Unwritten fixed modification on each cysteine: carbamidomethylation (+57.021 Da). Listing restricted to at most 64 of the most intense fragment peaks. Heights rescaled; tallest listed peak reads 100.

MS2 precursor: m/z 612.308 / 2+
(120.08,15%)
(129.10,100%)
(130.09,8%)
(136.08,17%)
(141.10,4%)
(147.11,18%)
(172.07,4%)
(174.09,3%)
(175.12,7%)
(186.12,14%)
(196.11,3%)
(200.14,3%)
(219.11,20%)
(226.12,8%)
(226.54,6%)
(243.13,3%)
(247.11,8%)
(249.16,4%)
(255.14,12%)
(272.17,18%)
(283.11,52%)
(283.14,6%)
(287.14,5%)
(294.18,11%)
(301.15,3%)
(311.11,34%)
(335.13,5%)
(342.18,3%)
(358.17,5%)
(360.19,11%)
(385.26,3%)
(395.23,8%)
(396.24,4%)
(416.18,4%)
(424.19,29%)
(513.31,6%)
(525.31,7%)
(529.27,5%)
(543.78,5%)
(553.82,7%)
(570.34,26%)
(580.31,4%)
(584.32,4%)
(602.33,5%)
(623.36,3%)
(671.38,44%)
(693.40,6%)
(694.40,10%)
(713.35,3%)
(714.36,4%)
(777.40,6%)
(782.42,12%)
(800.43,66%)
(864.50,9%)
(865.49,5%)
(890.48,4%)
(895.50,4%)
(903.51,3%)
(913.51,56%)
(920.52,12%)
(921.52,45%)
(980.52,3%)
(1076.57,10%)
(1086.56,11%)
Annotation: 175.12 = y1 +R; 272.17 = y2 +P; 385.26 = y3 +I; 513.31 = y5 +GA; 570.34 = y6 +G; 671.38 = y7 +T; 800.43 = y8 +E; 913.51 = y9 +L; 1076.57 = y10 +Y; 311.11 = b2 +M[+15.9949]Y; 424.19 = b3 +L; 255.14 = y2-NH3; 782.42 = y8-H2O; 895.50 = y9-H2O; 247.11 = b2-CH4SO; 360.19 = b3-CH4SO; 283.11 = a2; 580.31 = parent-CH4SO^2; 243.13 = int(LE); 287.14 = int(TGGA); 136.08 = immonium Y
Candidate: M[+15.9949]YLETGGAIPR 0.99
Mods: oxidation on M1 | Formula: C53H86N14O17S | Matched intensity: 51% | Backbone bonds with an ion: 9 of 10 | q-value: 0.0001

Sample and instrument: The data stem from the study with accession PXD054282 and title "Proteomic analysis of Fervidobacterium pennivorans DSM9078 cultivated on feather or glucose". Species: Fervidobacterium pennivorans DSM 9078. Experimental condition: strain: DSM 9078; genome: CP003260. The peptides come from proteins digested with trypsin. Which instrument? Orbitrap Exploris 480.